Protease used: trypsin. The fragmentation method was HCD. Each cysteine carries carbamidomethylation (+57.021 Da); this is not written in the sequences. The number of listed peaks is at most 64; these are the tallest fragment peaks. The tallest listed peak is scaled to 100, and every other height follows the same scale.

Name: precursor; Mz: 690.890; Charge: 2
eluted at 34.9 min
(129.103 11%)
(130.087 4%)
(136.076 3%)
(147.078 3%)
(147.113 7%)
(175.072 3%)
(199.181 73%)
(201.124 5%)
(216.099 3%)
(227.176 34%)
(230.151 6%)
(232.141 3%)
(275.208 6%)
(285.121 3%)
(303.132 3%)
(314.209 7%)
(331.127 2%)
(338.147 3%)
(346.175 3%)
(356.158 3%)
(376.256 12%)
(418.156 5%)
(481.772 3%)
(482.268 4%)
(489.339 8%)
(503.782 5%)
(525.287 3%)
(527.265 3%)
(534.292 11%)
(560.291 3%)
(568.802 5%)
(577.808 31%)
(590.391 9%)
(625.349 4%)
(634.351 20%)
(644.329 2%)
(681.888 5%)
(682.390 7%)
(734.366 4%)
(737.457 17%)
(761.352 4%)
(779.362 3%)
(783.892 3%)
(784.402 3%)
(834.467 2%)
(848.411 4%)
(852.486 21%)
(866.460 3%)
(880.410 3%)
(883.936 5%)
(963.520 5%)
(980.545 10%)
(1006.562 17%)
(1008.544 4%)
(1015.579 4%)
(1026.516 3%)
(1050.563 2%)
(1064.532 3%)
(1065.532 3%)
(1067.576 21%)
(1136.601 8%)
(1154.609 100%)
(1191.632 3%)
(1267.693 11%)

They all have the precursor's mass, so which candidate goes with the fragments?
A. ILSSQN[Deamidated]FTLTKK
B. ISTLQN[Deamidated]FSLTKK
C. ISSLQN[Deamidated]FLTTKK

ILSSQN[Deamidated]FTLTKK, choice A. The b and y ion matches total 17 for A, 7 for B and 11 for C.

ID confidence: secure, 99%
Peak labels: y1-H2O at 129.103; y1-NH3 at 130.087; internal SS-CO at 147.078; y1 at 147.113; internal SS at 175.072; a2 at 199.181; internal LS at 201.124; internal SQ at 216.099; b2 at 227.176; internal TK at 230.151; y2 at 275.208; internal SSQ-H2O at 285.121; internal SSQ at 303.132; b3 at 314.209; internal SQN[Deamidated] at 331.127; y3 at 376.256; internal SSQN[Deamidated] at 418.156; y8-H2O^2+ at 481.772; y8-NH3^2+ at 482.268; y4 at 489.339; y9-H2O^2+ at 525.287; y9^2+ at 534.292; y10-H2O^2+ at 568.802; y10^2+ at 577.808; y5 at 590.391; y11-H2O^2+ at 625.349; y11^2+ at 634.351; b6 at 644.329; parent-H2O^2+ at 681.888; parent-H2O^2+ 13C at 682.390; y6 at 737.457; y7-H2O at 834.467; y7 at 852.486; y8-NH3 at 963.520; y8 at 980.545; y9 at 1067.576; y10-H2O at 1136.601; y10 at 1154.609; y11 at 1267.693